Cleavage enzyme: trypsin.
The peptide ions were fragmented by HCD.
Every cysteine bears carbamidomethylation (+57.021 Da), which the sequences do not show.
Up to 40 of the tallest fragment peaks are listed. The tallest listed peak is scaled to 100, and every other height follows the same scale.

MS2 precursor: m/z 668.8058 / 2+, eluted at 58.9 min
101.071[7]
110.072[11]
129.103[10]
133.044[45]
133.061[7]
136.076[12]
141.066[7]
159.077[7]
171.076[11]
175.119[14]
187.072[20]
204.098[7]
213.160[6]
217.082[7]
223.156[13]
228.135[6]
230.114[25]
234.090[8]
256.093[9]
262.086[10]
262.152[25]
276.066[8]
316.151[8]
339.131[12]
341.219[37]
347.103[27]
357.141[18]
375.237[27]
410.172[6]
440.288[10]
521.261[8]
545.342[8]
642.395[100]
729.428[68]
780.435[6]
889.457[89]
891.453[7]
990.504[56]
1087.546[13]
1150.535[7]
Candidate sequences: {"ADCTCSPGLLSR": "99%"}
Theoretical neutral mass: 1335.5911 Da | Bond coverage: 9 of 11 | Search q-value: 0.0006 | Precursor neutral mass: 1335.597 Da
Identified fragments: 642.395 y6 | 889.457 y8 | 729.428 y7 | 990.504 y9 | 133.044 imm(C(cam)) | 347.103 b3 | 375.237 y3 | 262.152 y2 | 187.072 b2 | 175.119 y1 | 262.086 int. CT | 545.342 y5 | 234.090 int. CT-CO | 276.066 int. DC | 1150.535 y10 | 159.077 a2